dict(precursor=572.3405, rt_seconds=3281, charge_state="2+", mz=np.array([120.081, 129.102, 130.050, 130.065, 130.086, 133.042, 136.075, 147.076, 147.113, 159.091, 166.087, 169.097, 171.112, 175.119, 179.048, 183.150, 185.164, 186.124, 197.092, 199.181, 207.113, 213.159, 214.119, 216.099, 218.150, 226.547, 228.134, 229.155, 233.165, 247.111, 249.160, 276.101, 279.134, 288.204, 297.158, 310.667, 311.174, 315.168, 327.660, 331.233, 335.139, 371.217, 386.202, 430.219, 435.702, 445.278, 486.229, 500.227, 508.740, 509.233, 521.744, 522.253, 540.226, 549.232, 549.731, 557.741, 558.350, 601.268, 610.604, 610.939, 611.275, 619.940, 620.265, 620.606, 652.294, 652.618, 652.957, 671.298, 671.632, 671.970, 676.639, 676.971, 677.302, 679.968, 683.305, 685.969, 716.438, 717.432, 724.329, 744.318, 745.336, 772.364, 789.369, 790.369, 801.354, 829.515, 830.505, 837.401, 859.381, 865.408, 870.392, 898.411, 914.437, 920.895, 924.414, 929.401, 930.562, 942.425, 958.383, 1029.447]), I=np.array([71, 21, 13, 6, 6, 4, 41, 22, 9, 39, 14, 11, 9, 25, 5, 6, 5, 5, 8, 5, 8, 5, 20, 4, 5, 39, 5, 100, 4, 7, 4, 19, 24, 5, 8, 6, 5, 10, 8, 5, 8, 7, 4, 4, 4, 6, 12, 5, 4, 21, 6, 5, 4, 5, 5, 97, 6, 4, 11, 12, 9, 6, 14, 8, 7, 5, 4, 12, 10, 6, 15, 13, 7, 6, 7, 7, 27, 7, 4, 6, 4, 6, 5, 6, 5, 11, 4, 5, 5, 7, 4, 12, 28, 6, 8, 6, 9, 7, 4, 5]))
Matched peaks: 147.113 [y1 +K]; 218.150 [y2 +A]; 331.233 [y3 +L]; 445.278 [y4 +N]; 716.438 [y7 +GTI]; 829.515 [y8 +L]; 930.562 [y9 +T]; 214.119 [b2 +VN]; 315.168 [b3 +T]; 129.102 [y1-H2O]; 130.086 [y1-NH3]; 197.092 [b2-NH3]; 297.158 [b3-H2O]; 186.124 [a2]
Best match: VNTLGTINLAK 90%
Modified residues: none
Chemical formula: C50H90N14O16
Share of listed intensity explained: 13%
From protein: Polysaccharide biosynthesis protein (CBS1_08365, A0AAE5XDH3)
Position in protein: 395-405
Observed mass: 1142.666 Da

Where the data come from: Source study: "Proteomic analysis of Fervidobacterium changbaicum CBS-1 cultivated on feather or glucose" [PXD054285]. The sample was taken from Fervidobacterium changbaicum. Recorded for this sample: strain: CBS-1; genome: CP026721. Digestion: trypsin. The mass spectrometer used for acquisition was Orbitrap Exploris 480.